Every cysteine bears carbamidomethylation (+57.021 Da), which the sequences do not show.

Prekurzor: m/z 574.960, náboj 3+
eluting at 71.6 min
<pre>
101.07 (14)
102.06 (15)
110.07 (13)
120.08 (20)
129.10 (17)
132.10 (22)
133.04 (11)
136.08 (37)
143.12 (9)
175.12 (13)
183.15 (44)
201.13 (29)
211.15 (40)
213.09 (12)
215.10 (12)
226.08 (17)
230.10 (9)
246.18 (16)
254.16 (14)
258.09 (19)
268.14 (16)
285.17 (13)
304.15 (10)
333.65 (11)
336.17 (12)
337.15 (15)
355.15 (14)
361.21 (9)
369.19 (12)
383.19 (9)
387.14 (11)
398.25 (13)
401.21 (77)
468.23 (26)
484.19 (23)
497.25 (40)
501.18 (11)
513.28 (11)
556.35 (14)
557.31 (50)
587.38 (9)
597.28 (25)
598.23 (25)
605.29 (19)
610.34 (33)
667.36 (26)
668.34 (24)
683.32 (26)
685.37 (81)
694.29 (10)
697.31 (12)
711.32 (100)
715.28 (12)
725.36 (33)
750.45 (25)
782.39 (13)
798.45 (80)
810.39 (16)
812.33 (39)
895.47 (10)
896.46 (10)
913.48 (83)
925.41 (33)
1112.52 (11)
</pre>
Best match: LPPCENVDLQRPN(+0.98)GL, very strong
Elemental formula: C73H119N21O25S; Theoretical neutral mass: 1721.8407 Da; Explained intensity: 71%; Bond coverage: 11 of 14; Source protein: Microfibrillar-associated protein 5 (MFAP5, Q13361); Protein positions: 159-173; Observed mass: 1721.858 Da; Residues the ladder does not order: L1-P2, P3-C4, N13-G14
Identified fragments: y1 +L = 132.10 | y3 +N(+0.98)G = 304.15 | y4 +P = 401.21 | y5 +R = 557.31 | y6 +Q = 685.37 | y7 +L = 798.45 | y8 +D = 913.48 | b2 +LP = 211.15 | b4 +PC = 468.23 | b5 +E = 597.28 | b6 +N = 711.32 | b7 +V = 810.39 | b8 +D = 925.41 | y6-NH3 = 668.34 | y8-H2O = 895.47 | y8-NH3 = 896.46 | b6-NH3 = 694.29 | a2 = 183.15 | a6 = 683.32 | a7 = 782.39 | internal PN(+0.98) = 213.09 | internal VD = 215.10 | internal PC-CO = 230.10 | internal RP = 254.16 | internal PC = 258.09 | internal QR = 285.17 | internal PPC = 355.15 | internal RPN(+0.98) = 369.19 | internal PCE = 387.14 | internal LQR = 398.25 | internal PPCE = 484.19 | internal QRPN(+0.98) = 497.25 | internal PCEN = 501.18 | internal DLQR = 513.28 | internal PPCEN = 598.23 | internal PPCENV = 697.31 | internal PCENVD = 715.28 | imm(Q) = 101.07 | imm(E) = 102.06 | imm(C(cam)) = 133.04

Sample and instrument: Organism: Homo sapiens. Sample details: material: cell-derived extracellular matrix. Peptides were fragmented with HCD.